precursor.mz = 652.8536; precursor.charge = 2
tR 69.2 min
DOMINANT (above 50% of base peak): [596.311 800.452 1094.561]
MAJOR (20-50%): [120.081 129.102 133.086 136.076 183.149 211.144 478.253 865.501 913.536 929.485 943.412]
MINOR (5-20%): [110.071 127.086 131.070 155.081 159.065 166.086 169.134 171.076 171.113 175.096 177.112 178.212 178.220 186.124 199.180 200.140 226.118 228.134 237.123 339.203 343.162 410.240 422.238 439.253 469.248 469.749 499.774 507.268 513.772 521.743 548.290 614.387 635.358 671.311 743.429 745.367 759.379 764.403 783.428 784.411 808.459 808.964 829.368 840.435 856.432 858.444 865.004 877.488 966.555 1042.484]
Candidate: LPPNSFQGKVAF [near certain, 99%]
Modified residues: none
Elemental formula: C62H93N15O16
Calculated monoisotopic mass: 1303.6925 Da
Share of listed intensity explained: 30%
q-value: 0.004
From protein: 2,4-dienoyl-CoA reductase [(3E)-enoyl-CoA-producing], mitochondrial (DECR1, Q16698)
Protein positions: 52-63
Protein's organism: Homo sapiens
Observed mass: 1303.693 Da
Marked peaks:
  166.086 y1
  237.123 y2
  1094.561 y10
  596.311 y11++
  211.144 b2
  422.238 b4
  183.149 a2
  671.311 internal PPNSFQ
  120.081 imm. F

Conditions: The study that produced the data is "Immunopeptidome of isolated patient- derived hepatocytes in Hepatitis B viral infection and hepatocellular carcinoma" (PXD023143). The sample derives from Homo sapiens. The sample: extract: HLA-I bound peptides (immunoprecipitation). Was there a digestion step? No, the peptides were measured without protease treatment. Instrument used: Orbitrap Fusion Lumos. Fragmentation used: HCD.